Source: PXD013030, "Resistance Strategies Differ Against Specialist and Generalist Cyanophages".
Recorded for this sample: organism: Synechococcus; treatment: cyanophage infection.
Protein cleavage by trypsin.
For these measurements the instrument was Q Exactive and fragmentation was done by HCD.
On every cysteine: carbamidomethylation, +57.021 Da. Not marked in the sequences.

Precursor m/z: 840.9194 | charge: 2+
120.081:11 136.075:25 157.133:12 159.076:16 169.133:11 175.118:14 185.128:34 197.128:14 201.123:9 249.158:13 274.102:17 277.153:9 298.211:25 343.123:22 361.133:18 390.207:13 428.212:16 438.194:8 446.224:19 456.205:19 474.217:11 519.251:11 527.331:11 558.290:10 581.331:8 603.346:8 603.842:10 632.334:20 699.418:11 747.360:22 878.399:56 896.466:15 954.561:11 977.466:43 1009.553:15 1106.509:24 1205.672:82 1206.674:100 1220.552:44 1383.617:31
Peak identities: y1 = 175.118, y3 = 390.207, y4 = 519.251, y5 = 632.334, y6 = 747.360, y7 = 878.399, y8 = 977.466, y9 = 1106.509, y10 = 1220.552, y11 = 1383.617, b2 = 185.128, b3 = 298.211, b5-NH3 = 558.290, a2 = 157.133, internal LY-CO = 249.158, internal LY = 277.153, immonium Y = 136.075
Possible identities:
#1 LALYNEVMDLESQR (confidence 0.99)
Share of listed intensity explained: 47%; Cleavages seen: 11 of 13; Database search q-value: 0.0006; Observed mass: 1679.824 Da; Order not fixed by the main ion series: L1-A2, S12-Q13